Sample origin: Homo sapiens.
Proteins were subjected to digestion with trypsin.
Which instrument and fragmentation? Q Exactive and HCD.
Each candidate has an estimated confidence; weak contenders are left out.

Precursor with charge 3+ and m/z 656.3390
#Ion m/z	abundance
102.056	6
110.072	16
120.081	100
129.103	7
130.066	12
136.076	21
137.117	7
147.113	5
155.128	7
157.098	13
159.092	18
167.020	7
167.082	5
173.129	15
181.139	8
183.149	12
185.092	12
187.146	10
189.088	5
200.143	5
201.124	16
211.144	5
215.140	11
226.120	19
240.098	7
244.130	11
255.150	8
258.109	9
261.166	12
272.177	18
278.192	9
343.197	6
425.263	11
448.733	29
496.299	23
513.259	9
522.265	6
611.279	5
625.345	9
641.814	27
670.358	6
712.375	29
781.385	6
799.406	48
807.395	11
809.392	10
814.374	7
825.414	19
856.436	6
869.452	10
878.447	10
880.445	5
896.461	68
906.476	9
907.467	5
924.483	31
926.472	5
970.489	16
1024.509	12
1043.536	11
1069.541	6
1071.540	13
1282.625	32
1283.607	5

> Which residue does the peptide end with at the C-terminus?
Arginine, i.e. R.

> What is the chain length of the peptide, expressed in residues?
18 residues.

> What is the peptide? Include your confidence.
GDTLSHTLVFPSSEAFPR[+6.0201] - 99%

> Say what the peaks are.
181.14 [y(1) +R[+6.0201]], 278.19 [y(2) +P], 425.26 [y(3) +F], 496.30 [y(4) +A], 625.35 [y(5) +E], 712.38 [y(6) +S], 799.41 [y(7) +S], 896.46 [y(8) +P], 448.73 [y(8)^2], 1043.54 [y(9) +F], 522.27 [y(9)^2], 611.28 [b(6)], 825.41 [b(8) +TL], 924.48 [b(9) +V], 1071.54 [b(10) +F], 261.17 [y(2)-17], 878.45 [y(8)-18], 513.26 [y(9)-18^2], 670.36 [y(12)-17^2], 807.40 [b(8)-18], 906.48 [b(9)-18], 157.10 [internal PS-28], 167.08 [internal PS-18], 173.13 [internal LS-28], 185.09 [internal PS], 187.15 [internal TL-28], 201.12 [internal LS], 215.14 [internal TL], 102.06 [immonium E], 110.07 [immonium H], 120.08 [immonium F]

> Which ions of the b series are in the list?
b6, b8, b9 and b10.

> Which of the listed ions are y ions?
y1, y2, y3, y4, y5, y6, y7, y8 and y9.

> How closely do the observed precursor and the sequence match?
Computed m/z 656.3370, giving +3.0 ppm error.

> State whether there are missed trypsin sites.
There are none.